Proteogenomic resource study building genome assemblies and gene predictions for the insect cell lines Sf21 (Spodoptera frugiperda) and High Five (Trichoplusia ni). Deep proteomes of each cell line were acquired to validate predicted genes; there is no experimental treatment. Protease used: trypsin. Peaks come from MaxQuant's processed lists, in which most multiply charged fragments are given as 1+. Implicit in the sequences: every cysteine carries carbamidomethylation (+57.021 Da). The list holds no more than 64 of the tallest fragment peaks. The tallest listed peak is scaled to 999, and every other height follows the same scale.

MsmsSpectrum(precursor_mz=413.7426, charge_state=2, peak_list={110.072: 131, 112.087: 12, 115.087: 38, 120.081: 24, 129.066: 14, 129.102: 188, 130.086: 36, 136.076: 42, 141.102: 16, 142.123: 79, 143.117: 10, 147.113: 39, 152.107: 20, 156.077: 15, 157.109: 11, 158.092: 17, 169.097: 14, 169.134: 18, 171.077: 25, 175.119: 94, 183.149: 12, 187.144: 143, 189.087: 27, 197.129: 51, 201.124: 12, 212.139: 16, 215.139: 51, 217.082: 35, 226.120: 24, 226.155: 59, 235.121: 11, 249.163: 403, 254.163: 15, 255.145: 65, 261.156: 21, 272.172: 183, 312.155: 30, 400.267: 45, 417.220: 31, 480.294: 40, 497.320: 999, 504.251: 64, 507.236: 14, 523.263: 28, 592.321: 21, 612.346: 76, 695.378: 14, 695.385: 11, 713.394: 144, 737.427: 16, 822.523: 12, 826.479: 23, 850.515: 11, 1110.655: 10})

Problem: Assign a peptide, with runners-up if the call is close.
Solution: ITDPKPR
ID confidence: almost certain
Not ruled out: n/a

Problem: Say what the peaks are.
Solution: 497.320 is y4, 249.163 is y4²⁺, 272.172 is y2, 713.394 is y6, 187.144 is a2, 175.119 is y1, 612.346 is y5, 255.145 is y2-NH3, 226.155 is internal-PK, 215.139 is b2, 197.129 is b2-H2O, 400.267 is y3, 480.294 is y4-NH3, 217.082 is internal-TD, 312.155 is b3-H2O, 189.087 is internal-TD-CO, 826.479 is precursor, 158.092 is y1-NH3, 254.163 is y2-H2O, 112.087 is immonium R-NH3, 157.109 is y1-H2O, 695.385 is y6-H2O